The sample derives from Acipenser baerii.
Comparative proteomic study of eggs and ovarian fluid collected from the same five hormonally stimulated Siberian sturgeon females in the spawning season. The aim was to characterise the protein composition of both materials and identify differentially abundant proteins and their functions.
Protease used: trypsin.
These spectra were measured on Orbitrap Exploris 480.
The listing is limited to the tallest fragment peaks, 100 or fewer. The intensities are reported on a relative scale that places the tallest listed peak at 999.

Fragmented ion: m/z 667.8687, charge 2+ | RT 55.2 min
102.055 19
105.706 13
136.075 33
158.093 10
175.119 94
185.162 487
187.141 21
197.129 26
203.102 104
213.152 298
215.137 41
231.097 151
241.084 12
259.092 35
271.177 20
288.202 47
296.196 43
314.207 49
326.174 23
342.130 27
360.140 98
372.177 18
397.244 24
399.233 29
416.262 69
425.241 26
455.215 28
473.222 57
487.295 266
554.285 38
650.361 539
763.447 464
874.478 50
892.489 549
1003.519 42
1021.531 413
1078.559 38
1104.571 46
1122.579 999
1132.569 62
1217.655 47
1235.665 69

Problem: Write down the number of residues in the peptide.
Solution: Residue count: 11.

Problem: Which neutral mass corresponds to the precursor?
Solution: 1333.723 Da = 2 × (m/z − 1.00728).

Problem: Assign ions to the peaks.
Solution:
m/z 175.119: y1
m/z 288.202: y2
m/z 416.262: y3
m/z 487.295: y4
m/z 650.361: y5
m/z 763.447: y6
m/z 892.489: y7
m/z 1021.531: y8
m/z 1122.579: y9
m/z 1235.665: y10
m/z 314.207: b3
m/z 158.093: y1-NH3
m/z 271.177: y2-NH3
m/z 399.233: y3-NH3
m/z 874.478: y7-H2O
m/z 1003.519: y8-H2O
m/z 1104.571: y9-H2O
m/z 1217.655: y10-H2O
m/z 296.196: b3-H2O
m/z 425.241: b4-H2O
m/z 554.285: b5-H2O
m/z 185.162: a2
m/z 203.102: internal-TE-CO
m/z 231.097: internal-TE
m/z 241.084: internal-EE-H2O
m/z 259.092: internal-EE
m/z 342.130: internal-TEE-H2O
m/z 360.140: internal-TEE
m/z 372.177: internal-EEL
m/z 473.222: internal-LTEE
m/z 102.055: immonium E
m/z 136.075: immonium Y

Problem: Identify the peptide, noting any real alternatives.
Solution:
#1 VLTEELYAQLR - very strong

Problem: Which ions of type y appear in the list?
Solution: y1, y2, y3, y4, y5, y6, y7, y8, y9 and y10.

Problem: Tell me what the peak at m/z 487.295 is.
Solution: The signal at m/z 487.295 is annotated y4: the last 4 residues (AQLR), charge 1+.

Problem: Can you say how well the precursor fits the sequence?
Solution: m/z (calc) = 667.8694; error = -1.0 ppm.